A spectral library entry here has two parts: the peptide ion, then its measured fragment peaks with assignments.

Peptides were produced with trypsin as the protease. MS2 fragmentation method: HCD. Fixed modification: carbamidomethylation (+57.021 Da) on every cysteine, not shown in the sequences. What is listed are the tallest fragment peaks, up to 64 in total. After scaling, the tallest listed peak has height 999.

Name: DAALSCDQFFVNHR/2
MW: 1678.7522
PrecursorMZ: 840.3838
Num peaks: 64
133.04 36 Imm-C(cam)
157.13 56 internal-AL-CO
159.08 255 a2
175.12 291 y1
185.13 44 internal-AL
187.07 891 b2
201.12 41 internal-LS
213.09 122
248.07 70 internal-SC
252.11 38 internal-NH
252.15 30
258.11 999 b3
272.09 33
272.16 35 internal-ALS
276.06 34 internal-CD
295.15 50 y2-NH3
300.12 33
305.06 26
312.18 191 y2
327.13 29
343.20 44 a4
345.14 40
363.10 66 internal-SCD
371.19 151 b4
380.12 28
392.17 34
404.12 60 internal-CDQ
409.19 88 y3-NH3
426.22 384 y3
440.21 44 b5-H2O
458.22 64 b5
476.18 31 internal-LSCD
491.16 56 internal-SCDQ
508.26 42 y4-NH3
525.29 260 y4
528.10 28
611.77 68 y9++
638.21 33
655.29 179 y10++
656.30 28
672.36 376 y5
711.83 166 y11++
714.38 28
747.35 123 y12++
782.87 93 y13++
802.40 43 y6-NH3
819.43 306 y6
831.38 106 parent-H2O++
831.87 158 parent-NH3++
930.46 143 y7-NH3
947.48 366 y7
1008.40 50 b9
1045.49 46 y8-NH3
1062.51 269 y8
1133.64 93
1134.66 52
1205.52 36 y9-NH3
1222.54 351 y9
1224.54 41
1291.56 47 y10-H2O
1292.55 107 y10-NH3
1309.57 846 y10
1422.66 115 y11
1505.66 39 b13
Match confidence: confident

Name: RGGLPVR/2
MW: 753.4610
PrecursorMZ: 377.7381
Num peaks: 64
60.06 354
70.07 999 Imm-P
70.07 13
72.08 116 Imm-V
74.06 26
75.06 30
84.05 15
84.08 138
86.10 151 Imm-L/I
92.68 28
95.06 16
102.06 14
112.09 184 Imm-R-NH3
115.09 84
116.07 142
120.08 30
127.09 500
129.10 54
130.10 39
138.09 48
140.08 39
157.11 19 y1-H2O
158.09 197 y1-NH3
167.08 67
169.13 89 internal-PV-CO
175.12 949 y1
175.13 17
178.62 18
184.11 32 b4-NH3++
197.13 59 internal-PV
209.10 19
212.10 135
214.13 35 b2
214.15 18
221.13 17
232.14 13 b5-H2O++
237.10 50
241.15 59 b5++
257.16 32 y2-NH3
271.15 42 b3
322.19 37
325.19 14 internal-GGLP
325.70 85
339.21 17
340.71 36
348.21 58
350.18 62
354.21 115 y3-NH3
356.24 103 a4
357.23 36
360.71 256
367.21 44 b4-NH3
368.73 17 parent-H2O++
369.23 171 parent-NH3++
371.24 167 y3
384.24 467 b4
481.29 17 b5
484.33 70 y4
518.31 36
541.35 230 y5
552.36 297 a6
580.36 175 b6
598.37 38 y6
695.42 44
Match confidence: confident

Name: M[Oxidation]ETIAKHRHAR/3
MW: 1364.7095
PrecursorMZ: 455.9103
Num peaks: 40
110.07 69 Imm-H
129.10 322
140.07 84
175.12 227 y1
185.06 61
185.09 116
187.14 100
190.88 53
213.09 64 b2-CH4SO
239.16 662
249.09 107 a2
259.08 71 b2-H2O
270.16 47 y4++
277.09 62 b2
383.22 73 y3
394.90 68
402.74 72 y6++
410.56 54
414.24 61
414.90 59
419.56 430
422.90 57
428.57 217
428.90 262
431.65 69
434.58 872 parent-CH4SO+++
435.24 398
437.84 77
438.05 101
438.25 436 y7++
444.23 60
450.24 82 parent-NH3+++
450.90 54
494.80 613 y8++
545.32 999 y9++
550.31 69
550.85 50
600.84 100 y10-H2O++
609.84 280 y10++
614.83 370
Match confidence: confident

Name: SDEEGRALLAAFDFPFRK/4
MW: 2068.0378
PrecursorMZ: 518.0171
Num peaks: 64
143.12 64
149.04 54
157.06 385
157.13 95 internal-AL-CO
167.06 185
175.07 285 a2
185.13 133 internal-AL
191.12 87
203.07 366 b2
232.14 56 y5+++
235.11 71 internal-FD-CO
239.09 76
263.10 142 internal-FD
274.17 155 y4++
281.05 80
299.06 999
334.14 119 internal-AFD
344.98 164
347.70 201 y5++
359.03 130
401.23 48 internal-PFR
415.04 290
415.70 75
419.24 196
450.28 97 y3
478.75 146 y7++
503.11 56
514.27 101 y8++
530.31 65 y4-NH3
537.30 54
547.33 796 y4
549.79 117 y9++
566.31 114
579.99 95 y15+++
580.32 136 y15+++ iso1
581.27 122
606.33 82 y10++
623.00 291 y16+++
623.33 366 y16+++ iso1
638.33 76
656.34 87
661.34 81 y17+++
661.68 155 y17+++ iso1
694.40 480 y5
711.41 51
745.30 79 b7
769.42 85
774.40 49
782.45 76
809.43 313 y6
840.47 95
841.45 52
858.39 119 b8
884.45 63
911.49 113
955.48 82
956.50 179 y7
971.48 81 b9
1026.52 60
1027.53 125 y8
1042.51 61 b10
1044.54 61
1113.53 56
1173.60 84
Match confidence: confident